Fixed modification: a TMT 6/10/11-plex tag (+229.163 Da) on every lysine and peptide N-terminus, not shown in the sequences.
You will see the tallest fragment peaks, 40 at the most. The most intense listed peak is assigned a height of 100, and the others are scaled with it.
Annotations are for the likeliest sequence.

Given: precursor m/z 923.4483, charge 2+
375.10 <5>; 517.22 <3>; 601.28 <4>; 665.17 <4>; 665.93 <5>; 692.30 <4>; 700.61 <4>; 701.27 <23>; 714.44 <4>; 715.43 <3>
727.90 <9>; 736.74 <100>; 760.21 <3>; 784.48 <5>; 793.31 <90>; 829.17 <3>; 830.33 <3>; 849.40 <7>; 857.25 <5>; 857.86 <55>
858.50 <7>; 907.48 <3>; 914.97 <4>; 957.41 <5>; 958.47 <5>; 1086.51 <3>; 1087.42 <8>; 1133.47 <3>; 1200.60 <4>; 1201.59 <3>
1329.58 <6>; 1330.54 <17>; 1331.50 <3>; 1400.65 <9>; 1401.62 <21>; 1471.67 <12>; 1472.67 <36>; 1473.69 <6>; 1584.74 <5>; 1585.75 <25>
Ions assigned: 375.10: y3+ +LEN; 517.22: y5+ +AA; 760.21: y7+ +NE; 601.28: b3+ +IEE; 714.44: b4+ +L; 957.41: b6+ +DQ; 1086.51: b7+ +E; 1200.60: b8+ +N; 1329.58: b9+ +E; 1400.65: b10+ +A; 1471.67: b11+ +A; 1584.74: b12+ +L; 1201.59: b8+ isotope
Peptide: IEELDQENEAALEN 90%
Formula: C74[13C]4H125N18[15N]O32 | Mass error: -1.2 ppm | Protein match: Matrin-3 (MATR3, P43243) | Taxon: Homo sapiens | Specificity: one end was not made by the enzyme

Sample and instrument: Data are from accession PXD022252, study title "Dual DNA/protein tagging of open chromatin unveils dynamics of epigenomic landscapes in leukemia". Sample species: Homo sapiens. Biotin-labelled nuclear lysates enriched on streptavidin beads, on-bead LysC/trypsin digestion, TMT labelling, pooling, basic reversed-phase fractionation into 24 fractions; nanoLC on Accucore C18, Orbitrap Fusion with SPS-MS3 TMT quantification. Sample details: material: nuclear lysate; extract: streptavidin enrichment of biotin-tagged chromatin proteins. Proteolysis was carried out with trypsin. MS instrument: LTQ Orbitrap | fragmentation: CID. Fragment tolerance: 0.5 m/z.